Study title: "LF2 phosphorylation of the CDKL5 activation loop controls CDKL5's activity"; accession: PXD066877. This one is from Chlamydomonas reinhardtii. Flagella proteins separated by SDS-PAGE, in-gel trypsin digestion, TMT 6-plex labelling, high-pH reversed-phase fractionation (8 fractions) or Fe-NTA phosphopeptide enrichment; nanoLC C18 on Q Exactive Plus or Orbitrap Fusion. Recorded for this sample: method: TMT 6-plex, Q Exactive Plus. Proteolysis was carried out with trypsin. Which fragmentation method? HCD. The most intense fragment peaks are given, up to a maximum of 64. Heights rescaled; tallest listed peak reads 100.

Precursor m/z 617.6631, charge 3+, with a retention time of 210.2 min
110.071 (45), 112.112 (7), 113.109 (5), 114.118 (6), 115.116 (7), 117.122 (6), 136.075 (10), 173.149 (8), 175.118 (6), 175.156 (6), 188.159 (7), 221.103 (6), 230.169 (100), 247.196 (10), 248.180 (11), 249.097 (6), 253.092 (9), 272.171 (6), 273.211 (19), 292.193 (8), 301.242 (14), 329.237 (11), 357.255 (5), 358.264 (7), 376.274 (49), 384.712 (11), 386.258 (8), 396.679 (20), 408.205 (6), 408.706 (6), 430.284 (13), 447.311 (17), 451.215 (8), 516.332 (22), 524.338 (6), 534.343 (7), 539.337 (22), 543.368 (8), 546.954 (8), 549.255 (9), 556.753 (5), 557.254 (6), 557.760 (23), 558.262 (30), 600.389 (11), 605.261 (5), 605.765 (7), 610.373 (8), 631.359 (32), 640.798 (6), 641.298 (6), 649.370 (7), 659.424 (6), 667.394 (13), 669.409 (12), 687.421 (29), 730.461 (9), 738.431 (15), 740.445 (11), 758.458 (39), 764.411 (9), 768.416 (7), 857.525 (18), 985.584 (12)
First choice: [TMT6plex]-VTLGSAVQHDS[Phospho]AK[TMT6plex], 99%
Molecular formula: C71[13C]8H134N19[15N]2O27P
Monoisotopic mass: 1849.9705 Da
Intensity explained: 56%
Cleavages seen: 10 of 12
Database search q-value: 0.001
Order not fixed by the main ion series: H9-S11
Peak annotations:
110.071	Imm-H
230.169	cleaved tag
253.092	internal HD
301.242	a1
329.237	b1
358.264	y1-H2O
376.274	y1
384.712	y5-H3PO4++
430.284	b2
447.311	y2
516.332	y3-H3PO4
543.368	b3
600.389	b4
631.359	y4-H3PO4
659.424	a5
669.409	b5-H2O
687.421	b5
730.461	a6
740.445	b6-H2O
758.458	b6
768.416	y5-H3PO4
857.525	b7
985.584	b8